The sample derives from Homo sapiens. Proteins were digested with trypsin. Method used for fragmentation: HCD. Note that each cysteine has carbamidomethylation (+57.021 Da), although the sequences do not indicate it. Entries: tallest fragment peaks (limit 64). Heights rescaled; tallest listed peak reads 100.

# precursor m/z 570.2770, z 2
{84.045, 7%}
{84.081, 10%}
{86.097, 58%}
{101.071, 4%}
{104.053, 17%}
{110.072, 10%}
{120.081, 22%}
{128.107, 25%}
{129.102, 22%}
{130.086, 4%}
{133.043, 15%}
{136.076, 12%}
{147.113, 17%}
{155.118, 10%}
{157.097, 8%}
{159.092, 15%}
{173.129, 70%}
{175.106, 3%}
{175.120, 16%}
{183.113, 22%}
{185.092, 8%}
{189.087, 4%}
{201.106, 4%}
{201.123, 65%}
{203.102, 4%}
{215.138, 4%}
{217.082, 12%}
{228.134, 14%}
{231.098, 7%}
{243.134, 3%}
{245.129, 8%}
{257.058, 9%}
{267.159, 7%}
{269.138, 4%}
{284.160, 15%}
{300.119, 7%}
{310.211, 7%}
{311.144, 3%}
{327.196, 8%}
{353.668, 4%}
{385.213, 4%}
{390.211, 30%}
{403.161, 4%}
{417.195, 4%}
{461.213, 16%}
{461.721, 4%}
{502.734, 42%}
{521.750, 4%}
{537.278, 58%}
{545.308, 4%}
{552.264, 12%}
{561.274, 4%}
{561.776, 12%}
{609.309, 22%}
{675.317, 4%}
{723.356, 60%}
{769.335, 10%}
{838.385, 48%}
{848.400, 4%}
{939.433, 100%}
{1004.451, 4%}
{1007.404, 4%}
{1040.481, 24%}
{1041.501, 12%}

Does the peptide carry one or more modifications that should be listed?
No modification to report.

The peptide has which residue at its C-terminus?
Arginine, i.e. R.

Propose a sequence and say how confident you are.
VTTDWFSQR, 0.99

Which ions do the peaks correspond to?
[(84.045, "imm. Q-NH3"), (101.071, "imm. Q"), (120.081, "imm. F"), (159.092, "imm. W"), (173.129, "a2+"), (175.106, "internal TT-CO"), (175.120, "y1+"), (183.113, "b2-H2O+"), (185.092, "internal TT-H2O"), (189.087, "internal TD-CO"), (201.123, "b2+"), (203.102, "internal TT"), (217.082, "internal TD"), (284.160, "b3-H2O+"), (353.668, "y5-NH3++"), (390.211, "y3+"), (403.161, "internal TDW"), (417.195, "b4+"), (461.213, "y7-H2O++"), (537.278, "y4+"), (561.274, "prec-H2O++"), (723.356, "y5+"), (838.385, "y6+"), (939.433, "y7+"), (1040.481, "y8+")]

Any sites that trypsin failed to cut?
No site was missed.